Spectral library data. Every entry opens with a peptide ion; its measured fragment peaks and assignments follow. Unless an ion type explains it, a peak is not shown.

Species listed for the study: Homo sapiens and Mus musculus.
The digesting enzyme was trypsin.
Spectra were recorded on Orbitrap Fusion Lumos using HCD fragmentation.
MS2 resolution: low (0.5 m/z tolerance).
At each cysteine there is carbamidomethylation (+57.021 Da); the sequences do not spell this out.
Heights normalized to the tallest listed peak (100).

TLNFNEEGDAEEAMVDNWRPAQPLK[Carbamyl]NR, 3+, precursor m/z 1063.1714
120.23[10] Imm-F
175.26[8] y1
187.33[83] a2
215.25[43] b2
329.39[52] b3
460.17[10] y3
556.38[10] y4-NH3
562.05[10] y9^2
573.36[11] y4
712.30[55] y11^2
719.23[20] b6
769.52[18] y12^2
1049.27[26] y17^2
1084.77[36] y18^2
1142.43[11] y19^2
1170.73[82] y20^2
1235.50[100] y21^2
1430.58[15] y24^2
Confidence in the match: highly likely